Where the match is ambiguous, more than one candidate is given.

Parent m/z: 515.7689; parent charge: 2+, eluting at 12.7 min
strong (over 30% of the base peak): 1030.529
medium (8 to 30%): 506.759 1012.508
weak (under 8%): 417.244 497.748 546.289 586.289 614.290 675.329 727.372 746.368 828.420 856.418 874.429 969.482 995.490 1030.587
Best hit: QRAEELER
How sure: confident, 99%
Elemental formula: C41H71N15O16; Calculated mass: 1029.5203 Da; Precursor error: +2.8 ppm; Share of listed intensity explained: 81%; Bond coverage: 6 of 7; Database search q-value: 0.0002; Measured neutral mass: 1029.523 Da; Residues the ladder does not order: Q1-R2
Peak annotations: 417.244 is y(3), 506.759 is precursor-H2O 2+, 546.289 is y(4), 614.290 is b(5), 675.329 is y(5), 727.372 is b(6), 746.368 is y(6), 828.420 is a(7), 856.418 is b(7), 1030.529 is precursor

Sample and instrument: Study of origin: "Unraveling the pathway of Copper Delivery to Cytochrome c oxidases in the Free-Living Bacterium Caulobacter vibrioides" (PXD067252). Sampled organism(s): Caulobacter vibrioides NA1000. Sample details: strain: NA1000; material: whole cells. Enzyme used for proteolysis: trypsin. The mass spectrometer used for acquisition was timsTOF Pro.